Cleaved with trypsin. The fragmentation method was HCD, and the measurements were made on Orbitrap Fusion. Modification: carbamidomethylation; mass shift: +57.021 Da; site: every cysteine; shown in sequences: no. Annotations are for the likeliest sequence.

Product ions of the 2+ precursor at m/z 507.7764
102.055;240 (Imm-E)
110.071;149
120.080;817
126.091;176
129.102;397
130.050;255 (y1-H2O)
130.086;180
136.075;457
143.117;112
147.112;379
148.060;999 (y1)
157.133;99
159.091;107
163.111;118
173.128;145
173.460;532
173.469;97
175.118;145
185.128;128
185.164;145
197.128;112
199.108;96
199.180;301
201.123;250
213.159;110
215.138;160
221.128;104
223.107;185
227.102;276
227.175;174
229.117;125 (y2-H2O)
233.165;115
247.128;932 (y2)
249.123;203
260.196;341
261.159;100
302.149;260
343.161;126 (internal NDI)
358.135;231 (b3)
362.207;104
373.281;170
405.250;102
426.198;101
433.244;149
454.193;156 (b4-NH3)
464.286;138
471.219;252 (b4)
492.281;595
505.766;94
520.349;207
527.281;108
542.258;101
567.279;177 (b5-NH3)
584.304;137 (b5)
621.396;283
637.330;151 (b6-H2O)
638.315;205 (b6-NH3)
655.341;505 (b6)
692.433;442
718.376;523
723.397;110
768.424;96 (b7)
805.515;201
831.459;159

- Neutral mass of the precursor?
  1013.538 Da. Working: subtract the proton mass 1.00728 from the m/z, then multiply by 2.

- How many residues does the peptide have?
  9 residues in total.

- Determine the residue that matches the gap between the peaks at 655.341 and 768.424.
  gap=113.083; residue=leucine or isoleucine (L/I); residue mass=113.084

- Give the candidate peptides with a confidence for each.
  QNDILAIVE - high
Probable co-eluting peptide: KLSYPELATFIIK (3+), giving y1 147.112, y2 260.196, y3 373.281, b4 492.281, y4 520.349, y5 621.396, y6 692.433, b6 718.376, y7 805.515, b7 831.459